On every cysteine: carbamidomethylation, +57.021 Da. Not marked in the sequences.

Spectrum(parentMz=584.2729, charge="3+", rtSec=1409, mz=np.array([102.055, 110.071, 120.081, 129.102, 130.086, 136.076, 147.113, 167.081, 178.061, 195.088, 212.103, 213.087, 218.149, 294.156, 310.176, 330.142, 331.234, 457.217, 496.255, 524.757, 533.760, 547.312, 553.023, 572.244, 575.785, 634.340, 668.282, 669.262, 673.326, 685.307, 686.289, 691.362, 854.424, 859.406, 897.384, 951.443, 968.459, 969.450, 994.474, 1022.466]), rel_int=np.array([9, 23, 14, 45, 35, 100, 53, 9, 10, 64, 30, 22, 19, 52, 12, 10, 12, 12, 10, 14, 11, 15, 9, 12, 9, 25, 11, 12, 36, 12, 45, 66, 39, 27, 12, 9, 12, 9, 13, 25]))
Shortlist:
#1 GHVYN[+0.9840]NPNYGSSELAK: probable
Modifications: deamidation on N5
Intensity explained: 74%
From protein: Arylacetamide deacetylase (AADAC, P22760)
Protein's organism: Homo sapiens
Precursor neutral mass: 1749.797 Da
Ions assigned: y_1 at 147.11; y_2 at 218.15; y_3 at 331.23; y_5 at 547.31; y_6 at 634.34; y_7 at 691.36; y_8 at 854.42; y_9 at 968.46; b_2 at 195.09; b_3 at 294.16; b_4 at 457.22; b_5 at 572.24; b_6 at 686.29; b_8 at 897.38; y_1-18 at 129.10; y_1-17 at 130.09; y_9-17 at 951.44; b_6-18 at 668.28; b_6-17 at 669.26; internal NP at 212.10; imm(E) at 102.06; imm(H) at 110.07; imm(Y) at 136.08

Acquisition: The sample was sourced from Homo sapiens. Experimental condition: method: Q Exactive, LC-MS/MS. enzyme=trypsin. Fragmentation = HCD.